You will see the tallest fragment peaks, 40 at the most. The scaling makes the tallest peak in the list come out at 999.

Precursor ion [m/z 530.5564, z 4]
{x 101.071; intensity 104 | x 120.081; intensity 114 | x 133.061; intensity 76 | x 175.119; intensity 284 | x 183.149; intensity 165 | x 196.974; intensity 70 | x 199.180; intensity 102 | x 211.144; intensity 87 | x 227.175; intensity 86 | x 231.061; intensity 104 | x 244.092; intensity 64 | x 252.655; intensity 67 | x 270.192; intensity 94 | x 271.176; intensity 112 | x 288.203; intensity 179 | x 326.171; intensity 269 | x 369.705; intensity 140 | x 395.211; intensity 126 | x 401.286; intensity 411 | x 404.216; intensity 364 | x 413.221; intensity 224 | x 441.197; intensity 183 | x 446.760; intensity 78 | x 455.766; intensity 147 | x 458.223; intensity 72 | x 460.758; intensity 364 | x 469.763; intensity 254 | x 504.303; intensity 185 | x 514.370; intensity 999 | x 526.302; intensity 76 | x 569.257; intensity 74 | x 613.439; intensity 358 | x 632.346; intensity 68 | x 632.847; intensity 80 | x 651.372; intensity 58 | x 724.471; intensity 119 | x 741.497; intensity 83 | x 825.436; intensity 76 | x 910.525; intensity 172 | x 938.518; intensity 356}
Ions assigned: y1 +R at 175.119; y2 +L at 288.203; y3 +L at 401.286; y4 +I at 514.370; y5 +V at 613.439; y6 +Q at 741.497; b2 +RI at 270.192; b4 +PH at 504.303; b4++ at 252.655; b5 +F at 651.372; b6++ +S at 369.705; b7 +S at 825.436; b7++ at 413.221; b8 +L at 938.518; b8++ at 469.763; b11++ +PLD at 632.346; y2-NH3 at 271.176; y6-NH3 at 724.471; b7-H2O++ at 404.216; b8-H2O++ at 460.758; a8 at 910.525; p-NH3++++ at 526.302; int. IP-CO at 183.149; int. IL-CO at 199.180; int. IP at 211.144; int. IL at 227.175; int. DD at 231.061; int. DQ at 244.092; int. PLD at 326.171; int. PLDD at 441.197; int. PLDDQ at 569.257; imm. Q at 101.071; imm. F at 120.081; b11++ iso1 at 632.847
Best match: RIPHFSSLPLDDQVILLR
Probability: 0.99
Calculated monoisotopic mass: 2118.1950 Da
Protein's organism: Homo sapiens
Precursor neutral mass: 2118.196 Da

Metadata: Taxon: Homo sapiens. enzyme=trypsin. Fragmentation was carried out by HCD.